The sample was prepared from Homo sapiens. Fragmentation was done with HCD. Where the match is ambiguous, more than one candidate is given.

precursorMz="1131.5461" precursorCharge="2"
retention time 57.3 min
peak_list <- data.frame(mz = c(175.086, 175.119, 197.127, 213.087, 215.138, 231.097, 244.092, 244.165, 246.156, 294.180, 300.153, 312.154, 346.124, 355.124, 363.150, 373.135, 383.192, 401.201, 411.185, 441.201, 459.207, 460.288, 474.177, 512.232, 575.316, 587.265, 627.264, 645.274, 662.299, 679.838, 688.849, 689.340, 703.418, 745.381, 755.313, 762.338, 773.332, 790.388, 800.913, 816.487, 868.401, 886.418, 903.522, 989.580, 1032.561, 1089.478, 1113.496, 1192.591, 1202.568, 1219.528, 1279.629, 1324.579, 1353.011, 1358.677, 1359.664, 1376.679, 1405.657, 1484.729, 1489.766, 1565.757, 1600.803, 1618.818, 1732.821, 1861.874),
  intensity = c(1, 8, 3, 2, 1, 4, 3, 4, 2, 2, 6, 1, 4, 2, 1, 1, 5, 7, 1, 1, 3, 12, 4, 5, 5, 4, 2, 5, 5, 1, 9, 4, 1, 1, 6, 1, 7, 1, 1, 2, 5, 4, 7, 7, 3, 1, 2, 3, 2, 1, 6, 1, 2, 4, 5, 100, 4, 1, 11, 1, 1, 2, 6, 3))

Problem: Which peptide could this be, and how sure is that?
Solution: {"ADLTEDQLPSC[Carbamidomethyl]ESLKDTIAR": "near certain"}

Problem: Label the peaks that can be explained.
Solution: [(175.119, "y1 +R"), (246.156, "y2 +A"), (460.288, "y4 +TI"), (575.316, "y5 +D"), (703.418, "y6 +K"), (816.487, "y7 +L"), (903.522, "y8 +S"), (1032.561, "y9 +E"), (1192.591, "y10 +C[Carbamidomethyl]"), (1279.629, "y11 +S"), (1376.679, "y12 +P"), (688.849, "y12++"), (1489.766, "y13 +L"), (745.381, "y13++"), (1732.821, "y15 +DQ"), (1861.874, "y16 +E"), (300.153, "b3 +ADL"), (401.201, "b4 +T"), (645.274, "b6 +ED"), (773.332, "b7 +Q"), (886.418, "b8 +L"), (1358.677, "y12-H2O"), (1359.664, "y12-NH3"), (679.838, "y12-H2O++"), (1600.803, "y14-NH3"), (800.913, "y14-NH3++"), (383.192, "b4-H2O"), (512.232, "b5-H2O"), (627.264, "b6-H2O"), (755.313, "b7-H2O"), (868.401, "b8-H2O"), (197.127, "internal LT-H2O"), (213.087, "internal TE-H2O"), (215.138, "internal LT"), (231.097, "internal TE"), (244.092, "internal DQ"), (346.124, "internal TED"), (355.124, "internal EDQ-H2O"), (373.135, "internal EDQ"), (459.207, "internal DLTE")]

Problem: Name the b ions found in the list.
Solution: b3, b4, b6, b7 and b8.

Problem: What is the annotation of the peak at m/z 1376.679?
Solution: The peak at m/z 1376.679 is assigned to y12, which represents the last 12 residues (PSCESLKDTIAR), charge 1+.

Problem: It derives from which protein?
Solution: Phosphoglycerate mutase 1 (PGAM1, P18669), residues 143 to 162.

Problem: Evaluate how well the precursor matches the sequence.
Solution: Calc. m/z 1131.5495, error -3.0 ppm.